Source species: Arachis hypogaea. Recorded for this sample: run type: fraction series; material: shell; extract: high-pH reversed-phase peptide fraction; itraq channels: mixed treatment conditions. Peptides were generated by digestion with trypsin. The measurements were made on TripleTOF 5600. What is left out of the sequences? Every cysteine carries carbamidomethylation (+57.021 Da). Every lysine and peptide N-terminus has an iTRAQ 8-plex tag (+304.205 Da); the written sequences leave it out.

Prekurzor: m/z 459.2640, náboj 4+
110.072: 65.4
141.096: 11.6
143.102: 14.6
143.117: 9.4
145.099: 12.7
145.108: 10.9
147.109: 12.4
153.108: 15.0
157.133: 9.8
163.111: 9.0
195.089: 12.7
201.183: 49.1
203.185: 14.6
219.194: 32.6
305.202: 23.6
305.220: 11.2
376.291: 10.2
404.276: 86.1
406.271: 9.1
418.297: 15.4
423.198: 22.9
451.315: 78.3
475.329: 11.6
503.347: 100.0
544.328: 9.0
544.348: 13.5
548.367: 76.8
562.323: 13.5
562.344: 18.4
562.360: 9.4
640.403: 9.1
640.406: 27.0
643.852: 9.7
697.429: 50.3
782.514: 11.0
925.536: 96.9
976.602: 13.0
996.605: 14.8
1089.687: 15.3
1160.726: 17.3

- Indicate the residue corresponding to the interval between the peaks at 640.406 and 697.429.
  It works out to 57.023, which fits glycine (G) (residue mass 57.021).

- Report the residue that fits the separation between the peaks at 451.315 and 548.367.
  Here the gap is 97.052, a match for proline (P) with its residue mass of 97.053.

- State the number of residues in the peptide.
  Residues: 11.

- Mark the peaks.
  y1 +K	451.315
y2 +P	548.367
b1 +V	404.276
b2 +V	503.347
b3 +H	640.406
b4 +G	697.429
b6 +ID	925.536
b9++ +VFD	643.852
internal-HGID	423.198
H immonium	110.072

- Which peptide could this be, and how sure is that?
  VVHGIDVFDPK
Assignment confidence: very strong, 99%